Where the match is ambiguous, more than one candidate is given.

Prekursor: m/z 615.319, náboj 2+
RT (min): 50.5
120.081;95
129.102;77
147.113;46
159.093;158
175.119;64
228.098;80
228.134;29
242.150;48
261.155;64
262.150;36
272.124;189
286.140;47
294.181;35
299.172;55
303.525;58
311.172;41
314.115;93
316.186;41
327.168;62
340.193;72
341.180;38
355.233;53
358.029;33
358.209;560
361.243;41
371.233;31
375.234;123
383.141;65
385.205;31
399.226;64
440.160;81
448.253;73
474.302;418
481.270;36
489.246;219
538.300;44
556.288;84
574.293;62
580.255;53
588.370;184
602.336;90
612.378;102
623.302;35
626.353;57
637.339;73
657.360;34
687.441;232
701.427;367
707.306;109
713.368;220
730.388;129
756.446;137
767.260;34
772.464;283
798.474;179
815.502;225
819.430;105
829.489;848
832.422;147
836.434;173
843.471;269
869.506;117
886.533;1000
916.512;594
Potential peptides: {"C[Pyro-carbamidomethyl]VASGANIVLSR": 0.70}
Peak assignments:
y8	829.489
y9	916.512
y3-NH3	358.209
y4	474.302
y6	701.427
y7	772.464
y3	375.234
b3	314.115
b5-H2O	440.160
b4-H2O	383.141
y1	175.119
int(ANI)	299.172
y2	262.150

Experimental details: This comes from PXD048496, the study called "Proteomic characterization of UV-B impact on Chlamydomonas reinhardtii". The analysed material came from Chlamydomonas reinhardtii. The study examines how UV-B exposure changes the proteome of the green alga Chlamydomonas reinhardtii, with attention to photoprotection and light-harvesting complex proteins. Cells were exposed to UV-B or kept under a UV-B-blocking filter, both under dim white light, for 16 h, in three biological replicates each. The sample: material: cells, membrane-enriched pellet; treatment: control (UV-B blocked); time: 16 h; medium: High Salt Medium. enzyme=trypsin. Recorded on Q Exactive HF.